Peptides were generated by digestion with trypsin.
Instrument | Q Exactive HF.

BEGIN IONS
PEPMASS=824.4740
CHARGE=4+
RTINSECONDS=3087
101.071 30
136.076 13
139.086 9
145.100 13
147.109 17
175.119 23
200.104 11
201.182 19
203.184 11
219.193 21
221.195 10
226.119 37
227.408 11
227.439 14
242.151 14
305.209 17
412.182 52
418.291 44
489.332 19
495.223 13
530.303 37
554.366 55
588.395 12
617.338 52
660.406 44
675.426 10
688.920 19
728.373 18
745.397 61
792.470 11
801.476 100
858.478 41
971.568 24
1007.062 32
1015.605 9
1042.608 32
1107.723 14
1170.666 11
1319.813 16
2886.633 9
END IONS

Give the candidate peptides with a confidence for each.
(itraq8)-IAVSK(itraq8)PNGPQPQADLQALLQSGAQVR, 99%

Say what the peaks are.
101.071 [imm Q], 175.119 [y1], 200.104 [internal QA], 226.119 [internal PQ], 242.151 [internal LQ], 412.182 [internal PQAD], 418.291 [b1], 489.332 [b2], 530.303 [y5], 554.366 [b5(2+)], 588.395 [b3], 617.338 [y6], 675.426 [b4], 728.373 [y7-NH3], 745.397 [y7], 792.470 [b10-NH3(2+)], 858.478 [y8], 971.568 [y9], 1042.608 [y10], 1107.723 [b5], 1170.666 [y11]